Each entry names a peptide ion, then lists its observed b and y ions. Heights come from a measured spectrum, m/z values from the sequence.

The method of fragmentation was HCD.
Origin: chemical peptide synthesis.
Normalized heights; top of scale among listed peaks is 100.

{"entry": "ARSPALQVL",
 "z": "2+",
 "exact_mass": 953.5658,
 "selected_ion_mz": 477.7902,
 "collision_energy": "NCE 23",
 "ms2": [[132.102,10,"y(1)"],[231.170,30,"y(2)"],[298.679,10,"b(6)++"],[315.178,1,"b(3)"],[359.229,3,"y(3)"],[362.709,56,"b(7)++"],[412.243,30,"b(8)++"],[472.313,1,"y(4)"],[483.267,12,"b(5)"],[596.352,20,"b(6)"],[640.403,1,"y(6)"],[724.410,100,"b(7)"],[727.435,1,"y(7)"],[823.478,17,"b(8)"]]}

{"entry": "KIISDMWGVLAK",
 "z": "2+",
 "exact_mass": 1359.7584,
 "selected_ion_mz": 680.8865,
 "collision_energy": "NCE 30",
 "ms2": [[147.113,16,"y(1)"],[218.150,21,"y(2)"],[242.186,15,"b(2)"],[331.234,18,"y(3)"],[355.270,16,"b(3)"],[430.302,4,"y(4)"],[442.302,2,"b(4)"],[466.239,1,"b(8)++"],[487.324,13,"y(5)"],[515.773,1,"b(9)++"],[557.329,5,"b(5)"],[607.834,1,"b(11)++"],[673.403,11,"y(6)"],[688.370,3,"b(6)"],[804.444,16,"y(7)"],[874.449,6,"b(7)"],[919.471,15,"y(8)"],[931.471,9,"b(8)"],[1006.503,58,"y(9)"],[1030.539,20,"b(9)"],[1119.587,100,"y(10)"],[1143.623,9,"b(10)"],[1214.660,7,"b(11)"],[1232.671,27,"y(11)"]]}

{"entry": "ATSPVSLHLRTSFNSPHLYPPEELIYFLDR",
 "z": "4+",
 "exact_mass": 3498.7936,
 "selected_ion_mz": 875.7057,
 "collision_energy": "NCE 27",
 "ms2": [[173.092,10,"b(2)"],[175.119,9,"y(1)"],[290.146,3,"y(2)"],[357.177,3,"b(4)"],[357.184,3,"y(5)++"],[403.230,5,"y(3)"],[550.298,17,"y(4)"],[611.652,6,"b(17)+++"],[647.838,4,"y(10)++"],[649.346,8,"b(18)+++"],[696.364,100,"y(11)++"],[703.701,7,"b(19)+++"],[713.362,42,"y(5)"],[736.052,3,"b(20)+++"],[768.403,5,"b(21)+++"],[777.896,4,"y(12)++"],[793.420,2,"b(8)"],[811.417,9,"b(22)+++"],[826.446,18,"y(6)"],[834.438,2,"y(13)++"],[848.444,5,"b(16)++"],[854.431,11,"b(23)+++"],[865.439,3,"y(21)+++"],[916.974,9,"b(17)++"],[939.530,5,"y(7)"],[973.516,10,"b(18)++"],[1015.526,6,"y(25)+++"],[1055.047,31,"b(19)++"],[1068.572,6,"y(8)"],[1080.900,8,"y(27)+++"],[1109.910,11,"y(28)+++"],[1152.100,4,"b(21)++"],[1281.143,4,"b(23)++"],[1294.668,8,"y(10)"],[1391.721,17,"y(11)"]]}

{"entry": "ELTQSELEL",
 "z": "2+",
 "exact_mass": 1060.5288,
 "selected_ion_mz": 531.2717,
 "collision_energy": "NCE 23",
 "ms2": [[132.102,94,"y(1)"],[243.134,100,"b(2)"],[261.145,17,"y(2)"],[688.315,45,"b(6)"],[801.399,42,"b(7)"],[930.441,66,"b(8)"]]}

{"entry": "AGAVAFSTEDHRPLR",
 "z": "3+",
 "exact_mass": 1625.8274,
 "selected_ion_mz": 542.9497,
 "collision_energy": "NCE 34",
 "ms2": [[129.066,19,"b(2)"],[175.119,24,"y(1)"],[200.103,45,"b(3)"],[271.182,21,"y(4)++"],[288.203,2,"y(2)"],[299.171,10,"b(4)"],[339.712,100,"y(5)++"],[370.208,2,"b(5)"],[385.256,14,"y(3)"],[397.225,5,"y(6)++"],[461.746,2,"y(7)++"],[512.270,9,"y(8)++"],[541.357,2,"y(4)"],[555.786,29,"y(9)++"],[621.797,2,"b(12)++"],[629.320,56,"y(10)++"],[664.839,94,"y(11)++"],[678.416,13,"y(5)"],[714.373,19,"y(12)++"],[749.892,5,"y(13)++"],[778.402,6,"y(14)++"]]}

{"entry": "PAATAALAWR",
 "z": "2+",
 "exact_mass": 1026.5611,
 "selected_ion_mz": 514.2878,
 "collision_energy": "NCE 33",
 "ms2": [[169.097,90,"b(2)"],[175.119,100,"y(1)"],[240.134,48,"b(3)"],[341.182,15,"b(4)"],[361.198,10,"y(2)"],[412.219,6,"b(5)"],[432.235,9,"y(3)"],[545.319,19,"y(4)"],[616.357,33,"y(5)"],[687.394,39,"y(6)"],[788.441,33,"y(7)"],[859.478,54,"y(8)"],[930.516,45,"y(9)"]]}

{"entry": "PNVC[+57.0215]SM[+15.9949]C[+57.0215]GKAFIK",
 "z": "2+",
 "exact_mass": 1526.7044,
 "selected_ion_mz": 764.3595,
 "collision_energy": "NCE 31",
 "ms2": [[147.113,18,"y(1)"],[212.103,100,"b(2)"],[260.197,18,"y(2)"],[311.171,42,"b(3)"],[407.265,14,"y(3)"],[471.202,14,"b(4)"],[478.302,17,"y(4)"],[558.234,5,"b(5)"],[561.230,9,"b(10)++"],[606.397,2,"y(5)"],[609.277,8,"y(10)++"],[634.765,20,"b(11)++"],[658.812,12,"y(11)++"],[663.419,9,"y(6)"],[691.307,3,"b(12)++"],[705.269,5,"b(6)"],[715.833,15,"y(12)++"],[823.449,12,"y(7)"],[865.300,3,"b(7)"],[922.322,3,"b(8)"],[970.485,5,"y(8)"],[1050.417,6,"b(9)"],[1057.517,19,"y(9)"],[1121.454,5,"b(10)"],[1217.548,24,"y(10)"],[1268.522,19,"b(11)"],[1316.616,12,"y(11)"],[1381.606,3,"b(12)"],[1430.659,4,"y(12)"]]}

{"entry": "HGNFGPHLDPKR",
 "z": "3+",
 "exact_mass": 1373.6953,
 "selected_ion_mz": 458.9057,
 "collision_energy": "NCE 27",
 "ms2": [[175.119,40,"y(1)"],[195.088,6,"b(2)"],[374.170,51,"b(7)++"],[400.267,100,"y(3)"],[430.712,14,"b(8)++"],[431.748,5,"y(7)++"],[488.225,63,"b(9)++"],[513.220,27,"b(5)"],[515.294,26,"y(4)"],[533.793,5,"y(9)++"],[590.815,5,"y(10)++"],[600.799,25,"b(11)++"],[610.273,14,"b(6)"],[619.325,55,"y(11)++"],[628.378,25,"y(5)"],[747.332,5,"b(7)"]]}

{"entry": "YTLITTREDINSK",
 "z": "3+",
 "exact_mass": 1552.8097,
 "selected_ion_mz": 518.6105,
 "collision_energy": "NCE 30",
 "ms2": [[147.113,5,"y(1)"],[234.145,9,"y(2)"],[265.118,14,"b(2)"],[348.188,4,"y(3)"],[378.202,1,"b(3)"],[461.272,7,"y(4)"],[481.749,3,"y(8)++"],[532.273,29,"y(9)++"],[576.299,1,"y(5)"],[588.815,39,"y(10)++"],[645.357,100,"y(11)++"],[695.880,48,"y(12)++"],[705.341,1,"y(6)"],[962.490,2,"y(8)"],[1063.538,6,"y(9)"],[1176.622,2,"y(10)"]]}

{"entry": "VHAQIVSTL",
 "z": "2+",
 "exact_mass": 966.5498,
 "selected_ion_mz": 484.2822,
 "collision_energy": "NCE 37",
 "ms2": [[132.102,39,"y(1)"],[233.150,35,"y(2)"],[237.135,71,"b(2)"],[308.172,48,"b(3)"],[320.182,2,"y(3)"],[436.230,100,"b(4)"],[549.314,80,"b(5)"],[648.383,10,"b(6)"]]}

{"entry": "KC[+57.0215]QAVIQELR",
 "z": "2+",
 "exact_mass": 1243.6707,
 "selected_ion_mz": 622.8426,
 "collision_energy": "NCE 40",
 "ms2": [[175.119,74,"y(1)"],[288.203,90,"y(2)"],[289.133,35,"b(2)"],[417.191,5,"b(3)"],[417.246,15,"y(3)"],[488.229,6,"b(4)"],[545.304,40,"y(4)"],[558.795,1,"y(9)++"],[587.297,9,"b(5)"],[658.388,68,"y(5)"],[700.381,4,"b(6)"],[757.457,61,"y(6)"],[828.494,97,"y(7)"],[956.552,93,"y(8)"],[1116.583,100,"y(9)"]]}

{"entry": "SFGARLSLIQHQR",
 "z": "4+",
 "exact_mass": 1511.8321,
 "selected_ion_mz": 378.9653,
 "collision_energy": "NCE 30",
 "ms2": [[175.119,46,"y(1)"],[220.622,19,"y(3)++"],[235.108,12,"b(2)"],[284.651,3,"y(4)++"],[303.178,41,"y(2)"],[341.193,5,"y(5)++"],[397.735,3,"y(6)++"],[426.918,44,"y(11)+++"],[440.236,99,"y(3)"],[475.941,8,"y(12)+++"],[497.793,3,"y(8)++"],[568.295,100,"y(4)"],[611.362,4,"y(10)++"],[632.352,10,"b(6)"],[639.873,18,"y(11)++"],[681.379,17,"y(5)"],[794.463,3,"y(6)"]]}

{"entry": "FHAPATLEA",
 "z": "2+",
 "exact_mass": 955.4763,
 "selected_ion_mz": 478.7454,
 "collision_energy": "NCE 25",
 "ms2": [[219.098,22,"y(2)"],[285.135,7,"b(2)"],[313.158,5,"b(6)++"],[332.182,4,"y(3)"],[356.172,18,"b(3)"],[369.700,14,"b(7)++"],[433.229,1,"y(4)"],[434.222,16,"b(8)++"],[524.262,9,"b(5)"],[601.319,1,"y(6)"],[625.309,58,"b(6)"],[738.393,100,"b(7)"],[867.436,16,"b(8)"]]}

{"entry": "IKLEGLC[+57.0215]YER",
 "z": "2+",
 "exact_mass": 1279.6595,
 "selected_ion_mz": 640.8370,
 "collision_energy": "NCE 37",
 "ms2": [[175.119,20,"y(1)"],[242.186,15,"b(2)"],[304.162,2,"y(2)"],[355.270,9,"b(3)"],[467.225,5,"y(3)"],[484.313,1,"b(4)"],[541.334,1,"b(5)"],[584.295,12,"y(9)++"],[627.255,11,"y(4)"],[740.340,5,"y(5)"],[797.361,52,"y(6)"],[926.404,58,"y(7)"],[1039.488,100,"y(8)"],[1167.583,5,"y(9)"]]}